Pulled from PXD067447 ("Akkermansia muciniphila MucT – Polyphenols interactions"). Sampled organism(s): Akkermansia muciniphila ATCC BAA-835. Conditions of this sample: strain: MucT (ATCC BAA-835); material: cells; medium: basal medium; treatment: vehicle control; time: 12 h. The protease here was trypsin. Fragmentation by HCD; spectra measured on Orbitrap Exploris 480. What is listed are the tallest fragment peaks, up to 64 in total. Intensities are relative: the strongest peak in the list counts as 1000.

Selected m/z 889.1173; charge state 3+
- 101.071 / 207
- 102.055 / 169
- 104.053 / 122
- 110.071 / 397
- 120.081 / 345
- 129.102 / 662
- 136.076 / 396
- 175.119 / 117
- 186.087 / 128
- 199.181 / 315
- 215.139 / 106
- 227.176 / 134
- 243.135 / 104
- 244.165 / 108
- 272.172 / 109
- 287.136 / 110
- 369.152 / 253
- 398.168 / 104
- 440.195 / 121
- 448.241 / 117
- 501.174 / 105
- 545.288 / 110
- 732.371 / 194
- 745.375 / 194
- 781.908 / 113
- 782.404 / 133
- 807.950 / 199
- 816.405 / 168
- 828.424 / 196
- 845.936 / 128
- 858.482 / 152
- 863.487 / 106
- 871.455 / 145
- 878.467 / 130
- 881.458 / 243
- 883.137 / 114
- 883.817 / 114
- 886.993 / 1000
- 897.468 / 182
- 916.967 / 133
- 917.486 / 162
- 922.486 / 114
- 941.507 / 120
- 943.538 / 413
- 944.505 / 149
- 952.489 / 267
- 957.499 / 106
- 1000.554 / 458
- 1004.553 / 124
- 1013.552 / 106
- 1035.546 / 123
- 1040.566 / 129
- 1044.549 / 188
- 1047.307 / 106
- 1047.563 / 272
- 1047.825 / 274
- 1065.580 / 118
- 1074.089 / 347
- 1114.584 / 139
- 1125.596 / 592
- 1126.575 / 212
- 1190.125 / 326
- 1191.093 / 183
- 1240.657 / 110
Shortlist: {"GGATECFNLGTGLGLSVREILETAEK": "90%"}
Mods: none; Formula: C114H189N31O40S; Theoretical neutral mass: 2664.3429 Da; Precursor mass error: -4.8 ppm; Explained intensity: 41%; Bonds covered: 10 of 25; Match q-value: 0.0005; Source protein: UDP-glucose 4-epimerase (Amuc_1125, B2UR66); Residues: 244-269; Organism: Akkermansia muciniphila; Order taken from the database: G1-A3, G12-E22, T23-K26
Peak labels: 102.055 = E immonium, 120.081 = F immonium, 129.102 = y1-H2O, 186.087 = b3, 287.136 = b4, 398.168 = b5-H2O, 448.241 = y4, 501.174 = b6-H2O, 807.950 = y15++, 858.482 = y16++, 886.993 = y17++, 943.538 = y18++, 1000.554 = y19++, 1065.580 = y20-NH3++, 1074.089 = y20++, 1125.596 = y21++, 1190.125 = y22++